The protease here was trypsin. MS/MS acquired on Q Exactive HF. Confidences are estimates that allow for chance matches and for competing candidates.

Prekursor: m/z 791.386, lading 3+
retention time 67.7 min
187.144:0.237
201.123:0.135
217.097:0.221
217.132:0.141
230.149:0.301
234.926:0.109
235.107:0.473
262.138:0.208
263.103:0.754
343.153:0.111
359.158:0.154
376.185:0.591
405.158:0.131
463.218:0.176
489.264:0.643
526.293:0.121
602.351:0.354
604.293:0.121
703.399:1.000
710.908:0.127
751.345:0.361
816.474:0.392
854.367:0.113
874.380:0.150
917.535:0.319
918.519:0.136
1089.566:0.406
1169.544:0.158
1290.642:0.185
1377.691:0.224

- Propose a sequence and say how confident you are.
  1) FDVTKC(+57.02)PFSSNGDTITLLNDK (99%)

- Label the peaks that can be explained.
  201.123: internal VT
230.149: internal TK
235.107: a2
262.138: y2
263.103: b2
359.158: y3-NH3
376.185: y3
405.158: internal C(+57.02)PF
463.218: b4
489.264: y4
602.351: y5
703.399: y6
751.345: b6
816.474: y7
917.535: y8
1089.566: y10
1169.544: b10
1290.642: y12
1377.691: y13

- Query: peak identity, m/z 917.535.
  The signal at m/z 917.535 is annotated y8: the last 8 residues (TITLLNDK), charge 1+.